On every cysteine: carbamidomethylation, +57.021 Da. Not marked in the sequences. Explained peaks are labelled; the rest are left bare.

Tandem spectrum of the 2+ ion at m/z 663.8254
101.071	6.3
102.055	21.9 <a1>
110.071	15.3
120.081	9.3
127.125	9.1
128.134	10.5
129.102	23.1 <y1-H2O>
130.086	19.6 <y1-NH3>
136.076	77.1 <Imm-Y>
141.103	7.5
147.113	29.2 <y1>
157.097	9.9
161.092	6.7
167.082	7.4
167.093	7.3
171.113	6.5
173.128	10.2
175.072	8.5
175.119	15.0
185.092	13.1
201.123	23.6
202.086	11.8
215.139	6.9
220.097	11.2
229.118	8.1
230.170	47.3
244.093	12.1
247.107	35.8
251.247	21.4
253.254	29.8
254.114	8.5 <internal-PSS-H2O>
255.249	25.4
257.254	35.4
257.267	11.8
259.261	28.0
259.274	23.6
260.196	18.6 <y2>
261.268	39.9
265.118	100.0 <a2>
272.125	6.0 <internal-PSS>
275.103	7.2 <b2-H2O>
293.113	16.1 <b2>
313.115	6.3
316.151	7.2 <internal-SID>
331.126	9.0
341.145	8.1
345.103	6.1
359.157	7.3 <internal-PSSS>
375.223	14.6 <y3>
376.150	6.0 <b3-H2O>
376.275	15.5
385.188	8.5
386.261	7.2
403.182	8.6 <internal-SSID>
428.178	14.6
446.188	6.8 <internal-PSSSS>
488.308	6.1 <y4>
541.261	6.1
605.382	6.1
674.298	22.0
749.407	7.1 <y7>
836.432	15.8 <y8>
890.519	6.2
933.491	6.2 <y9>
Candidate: EYTPSSSSIDIK (prob. 0.99)
Modified residues: none
Precursor mass error: +0.9 ppm
Explained intensity: 40%
Backbone bonds with an ion: 8 of 11
Organism: Mytilus galloprovincialis
Neutral mass: 1325.636 Da
Order not fixed by the main ion series: E1-Y2

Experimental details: Origin (species): Mytilus galloprovincialis. Sample details: run type: fraction series; material: hemocytes; tmt mix: 5 control and 5 Vibrio splendidus infected pools; fraction: high pH fraction 1. Proteolysis was carried out with trypsin. Mass spectrometer used: LTQ Orbitrap Elite.